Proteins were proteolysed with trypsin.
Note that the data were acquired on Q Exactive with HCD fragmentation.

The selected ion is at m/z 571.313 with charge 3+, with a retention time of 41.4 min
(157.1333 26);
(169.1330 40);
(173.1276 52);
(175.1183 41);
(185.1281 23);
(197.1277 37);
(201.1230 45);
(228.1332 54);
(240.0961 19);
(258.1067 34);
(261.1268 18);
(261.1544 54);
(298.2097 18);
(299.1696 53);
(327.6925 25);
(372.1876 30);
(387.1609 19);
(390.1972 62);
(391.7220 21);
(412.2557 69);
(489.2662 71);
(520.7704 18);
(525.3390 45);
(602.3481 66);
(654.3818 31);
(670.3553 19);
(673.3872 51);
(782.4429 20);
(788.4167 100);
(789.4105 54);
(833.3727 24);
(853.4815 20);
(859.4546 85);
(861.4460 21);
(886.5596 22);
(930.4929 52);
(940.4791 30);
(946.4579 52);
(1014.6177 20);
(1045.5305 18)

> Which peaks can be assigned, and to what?
261.15: y3
390.20: y4
489.27: y5
602.35: y6
673.39: y7
788.42: y8
859.45: y9
930.49: y10
228.13: b2
299.17: b3
412.26: b4
525.34: b5
654.38: b6
782.44: b7
853.48: b8
372.19: y4-H2O
520.77: y11-H2O^2+
157.13: int. AI-CO
185.13: int. AI
240.10: int. EQ-H2O
258.11: int. EQ
298.21: int. AIL

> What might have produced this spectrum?
VQAILEQAADALVEGGK, probability 99%